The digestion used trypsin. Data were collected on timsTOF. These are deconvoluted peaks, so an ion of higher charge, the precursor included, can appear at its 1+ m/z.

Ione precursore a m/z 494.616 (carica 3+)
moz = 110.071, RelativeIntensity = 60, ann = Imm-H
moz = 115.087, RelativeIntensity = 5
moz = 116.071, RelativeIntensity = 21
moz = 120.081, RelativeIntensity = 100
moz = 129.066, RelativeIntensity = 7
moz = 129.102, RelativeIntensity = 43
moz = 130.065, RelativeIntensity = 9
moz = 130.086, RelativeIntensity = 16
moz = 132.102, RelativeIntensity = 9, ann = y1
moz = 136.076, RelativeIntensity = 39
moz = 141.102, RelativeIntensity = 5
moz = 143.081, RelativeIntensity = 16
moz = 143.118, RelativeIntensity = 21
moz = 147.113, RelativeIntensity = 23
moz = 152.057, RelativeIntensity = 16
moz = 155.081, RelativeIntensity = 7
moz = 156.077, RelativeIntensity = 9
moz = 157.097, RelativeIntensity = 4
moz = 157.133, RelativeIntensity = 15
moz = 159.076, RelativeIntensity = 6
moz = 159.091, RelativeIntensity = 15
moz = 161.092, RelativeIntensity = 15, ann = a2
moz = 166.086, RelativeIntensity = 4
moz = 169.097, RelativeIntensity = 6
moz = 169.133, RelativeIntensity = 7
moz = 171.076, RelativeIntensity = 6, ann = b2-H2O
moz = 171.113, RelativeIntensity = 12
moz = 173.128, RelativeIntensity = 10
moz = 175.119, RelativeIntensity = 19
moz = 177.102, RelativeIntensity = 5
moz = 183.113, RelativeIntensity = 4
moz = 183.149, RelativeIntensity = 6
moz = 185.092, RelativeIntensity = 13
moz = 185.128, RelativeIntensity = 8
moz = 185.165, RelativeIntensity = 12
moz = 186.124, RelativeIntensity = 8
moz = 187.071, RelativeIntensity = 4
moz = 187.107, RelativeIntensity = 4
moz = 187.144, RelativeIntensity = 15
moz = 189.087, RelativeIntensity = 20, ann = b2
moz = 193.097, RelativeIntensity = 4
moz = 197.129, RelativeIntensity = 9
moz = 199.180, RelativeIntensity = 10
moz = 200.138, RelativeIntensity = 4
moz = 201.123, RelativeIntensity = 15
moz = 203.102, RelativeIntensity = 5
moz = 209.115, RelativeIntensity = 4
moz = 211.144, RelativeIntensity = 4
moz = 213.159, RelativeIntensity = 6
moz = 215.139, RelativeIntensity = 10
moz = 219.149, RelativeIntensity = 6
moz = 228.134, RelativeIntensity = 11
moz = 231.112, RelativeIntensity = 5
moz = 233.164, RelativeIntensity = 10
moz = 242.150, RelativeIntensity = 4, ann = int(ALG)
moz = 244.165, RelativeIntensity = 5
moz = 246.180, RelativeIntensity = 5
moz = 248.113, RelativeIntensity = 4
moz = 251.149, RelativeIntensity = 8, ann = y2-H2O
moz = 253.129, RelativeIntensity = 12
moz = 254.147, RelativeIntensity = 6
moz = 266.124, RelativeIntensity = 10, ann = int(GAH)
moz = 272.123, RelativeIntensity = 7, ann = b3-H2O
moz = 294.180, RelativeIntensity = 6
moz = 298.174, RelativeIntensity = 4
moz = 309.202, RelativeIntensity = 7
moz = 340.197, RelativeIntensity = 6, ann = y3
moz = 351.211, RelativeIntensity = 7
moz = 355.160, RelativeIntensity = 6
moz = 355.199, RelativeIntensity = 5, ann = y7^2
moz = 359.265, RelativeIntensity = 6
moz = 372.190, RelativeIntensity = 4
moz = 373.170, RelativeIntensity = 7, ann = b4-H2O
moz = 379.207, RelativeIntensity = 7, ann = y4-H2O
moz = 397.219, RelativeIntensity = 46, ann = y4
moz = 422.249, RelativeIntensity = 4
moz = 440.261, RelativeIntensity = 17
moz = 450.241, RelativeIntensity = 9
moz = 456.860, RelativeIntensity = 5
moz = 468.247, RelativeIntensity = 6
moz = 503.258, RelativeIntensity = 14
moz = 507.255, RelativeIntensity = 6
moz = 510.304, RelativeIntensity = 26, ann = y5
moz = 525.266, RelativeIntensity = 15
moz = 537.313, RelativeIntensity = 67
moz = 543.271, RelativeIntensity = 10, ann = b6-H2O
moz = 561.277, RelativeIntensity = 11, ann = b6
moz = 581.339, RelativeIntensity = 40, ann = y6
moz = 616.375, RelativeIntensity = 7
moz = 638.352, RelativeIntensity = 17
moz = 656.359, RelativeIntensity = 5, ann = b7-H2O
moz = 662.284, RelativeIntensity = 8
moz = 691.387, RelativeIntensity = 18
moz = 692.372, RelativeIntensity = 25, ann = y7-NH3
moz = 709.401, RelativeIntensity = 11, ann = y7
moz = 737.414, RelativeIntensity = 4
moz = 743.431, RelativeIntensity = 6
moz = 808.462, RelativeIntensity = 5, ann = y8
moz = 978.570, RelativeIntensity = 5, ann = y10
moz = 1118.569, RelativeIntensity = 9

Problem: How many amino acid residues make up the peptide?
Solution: 15 residues long.

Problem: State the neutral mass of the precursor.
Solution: Taking the proton mass 1.00728 off the m/z and then multiplying by 3 gives 1480.826 Da.

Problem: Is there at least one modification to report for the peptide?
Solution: No, none.

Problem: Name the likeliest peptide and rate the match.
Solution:
- STTTIGLVQALGAHL (99%)

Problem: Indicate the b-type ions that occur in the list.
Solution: b2 and b6.